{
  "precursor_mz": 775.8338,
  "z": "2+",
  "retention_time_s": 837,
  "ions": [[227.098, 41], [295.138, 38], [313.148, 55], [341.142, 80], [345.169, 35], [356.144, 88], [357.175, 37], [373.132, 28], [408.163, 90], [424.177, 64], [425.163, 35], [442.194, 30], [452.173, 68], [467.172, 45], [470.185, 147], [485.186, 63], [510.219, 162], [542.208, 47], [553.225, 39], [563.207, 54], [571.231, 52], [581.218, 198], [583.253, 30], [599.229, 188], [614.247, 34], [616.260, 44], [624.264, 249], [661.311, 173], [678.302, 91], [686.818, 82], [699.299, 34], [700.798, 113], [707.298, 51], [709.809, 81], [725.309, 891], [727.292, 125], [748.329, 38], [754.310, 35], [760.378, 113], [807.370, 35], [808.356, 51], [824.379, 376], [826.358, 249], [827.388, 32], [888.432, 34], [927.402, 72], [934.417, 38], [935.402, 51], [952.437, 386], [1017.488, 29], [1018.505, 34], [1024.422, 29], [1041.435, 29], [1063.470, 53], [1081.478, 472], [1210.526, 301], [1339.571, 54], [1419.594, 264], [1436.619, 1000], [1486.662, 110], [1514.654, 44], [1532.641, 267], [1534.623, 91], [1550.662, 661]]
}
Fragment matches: 510.219 [y(4)], 624.264 [y(5) +N], 725.309 [y(6) +T], 824.379 [y(7) +V], 952.437 [y(8) +Q], 1081.478 [y(9) +E], 1210.526 [y(10) +E], 1339.571 [y(11) +E], 1436.619 [y(12) +P], 341.142 [b(4)], 470.185 [b(5) +E], 599.229 [b(6) +E], 727.292 [b(7) +Q], 826.358 [b(8) +V], 927.402 [b(9) +T], 1041.435 [b(10) +N], 661.311 [y(6)-CH4SO], 707.298 [y(6)-H2O], 760.378 [y(7)-CH4SO], 934.417 [y(8)-H2O], 935.402 [y(8)-NH3], 1063.470 [y(9)-H2O], 1419.594 [y(12)-NH3], 709.809 [y(12)-H2O^2+], 452.173 [b(5)-H2O], 581.218 [b(6)-H2O], 808.356 [b(8)-H2O], 1024.422 [b(10)-NH3], 313.148 [a(4)], 442.194 [a(5)], 571.231 [a(6)], 1550.662 [precursor], 356.144 [int. PEE], 357.175 [int. EQV], 485.186 [int. PEEE]
Matches:
#1 GGPEEEQVTNTM(ox)DK [0.99]
Elemental formula: C61H99N17O28S
Error: -2.3 ppm
Bond coverage: 9 of 13
Stretches of unproven order: T11-K14

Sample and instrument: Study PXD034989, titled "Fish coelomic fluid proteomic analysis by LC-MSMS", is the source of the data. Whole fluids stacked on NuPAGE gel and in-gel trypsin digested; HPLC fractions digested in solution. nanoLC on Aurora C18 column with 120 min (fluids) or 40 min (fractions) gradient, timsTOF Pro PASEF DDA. Protease used: trypsin. Measurements were performed with timsTOF Pro as the instrument.